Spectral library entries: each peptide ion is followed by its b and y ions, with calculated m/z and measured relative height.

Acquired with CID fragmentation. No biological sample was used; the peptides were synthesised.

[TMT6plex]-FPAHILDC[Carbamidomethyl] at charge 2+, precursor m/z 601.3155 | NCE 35
```
179.0485 ... 5 y(1)
294.0754 ... 17 y(2)
341.6974 ... 82 b(4)^2+
377.2386 ... 8 b(1)
398.2394 ... 80 b(5)^2+
407.1595 ... 22 y(3)
413.1998 ... 1 y(7)^2+
454.7814 ... 26 b(6)^2+
474.2914 ... 2 b(2)
512.2949 ... 100 b(7)^2+
520.2436 ... 15 y(4)
545.3285 ... 48 b(3)
657.3025 ... 5 y(5)
682.3874 ... 35 b(4)
728.3396 ... 1 y(6)
795.4715 ... 48 b(5)
825.3923 ... 9 y(7)
908.5555 ... 16 b(6)
1023.5825 ... 3 b(7)
```

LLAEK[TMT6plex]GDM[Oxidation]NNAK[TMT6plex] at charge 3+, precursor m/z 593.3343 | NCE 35
```
224.1601 ... 1 y(2)^2+
227.1754 ... 9 b(2)
298.2125 ... 10 b(3)
338.2030 ... 3 y(4)^2+
376.2757 ... 70 y(1)
392.7601 ... 6 b(5)^2+
411.7207 ... 25 y(5)^2+
421.2709 ... 6 b(6)^2+
427.2551 ... 6 b(4)
447.3128 ... 68 y(2)
469.2342 ... 10 y(6)^2+
478.7843 ... 10 b(7)^2+
497.7449 ... 10 y(7)^2+
552.3021 ... 22 b(8)^2+
561.3558 ... 100 y(3)
609.3235 ... 14 b(9)^2+
666.3450 ... 25 b(10)^2+
675.3987 ... 35 y(4)
676.3738 ... 61 y(8)^2+
701.8635 ... 23 b(11)^2+
740.8951 ... 35 y(9)^2+
776.4137 ... 57 y(10)^2+
784.5130 ... 17 b(5)
822.4341 ... 7 y(5)
832.9557 ... 1 y(11)^2+
841.5345 ... 7 b(6)
937.4611 ... 6 y(6)
956.5614 ... 14 b(7)
994.4825 ... 9 y(7)
1103.5968 ... 1 b(8)
```

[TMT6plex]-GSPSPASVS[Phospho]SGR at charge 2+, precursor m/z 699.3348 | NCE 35
```
232.1404 ... 8 y(2)
287.1917 ... 21 b(1)
319.1725 ... 100 y(3)
374.2237 ... 78 b(2)
464.2002 ... 2 y(9)^2+
471.2765 ... 19 b(3)
486.1708 ... 35 y(4)
512.7266 ... 1 y(10)^2+
556.2426 ... 7 y(11)^2+
558.3085 ... 85 b(4)
585.2392 ... 5 y(5)
655.3613 ... 20 b(5)
672.2712 ... 41 y(6)
726.3984 ... 61 b(6)
743.3083 ... 20 y(7)
813.4304 ... 39 b(7)
840.3611 ... 48 y(8)
912.4988 ... 63 b(8)
927.3931 ... 35 y(9)
1024.4459 ... 36 y(10)
1079.4972 ... 11 b(9)
1111.4779 ... 7 y(11)
1166.5292 ... 2 b(10)
1223.5507 ... 11 b(11)
```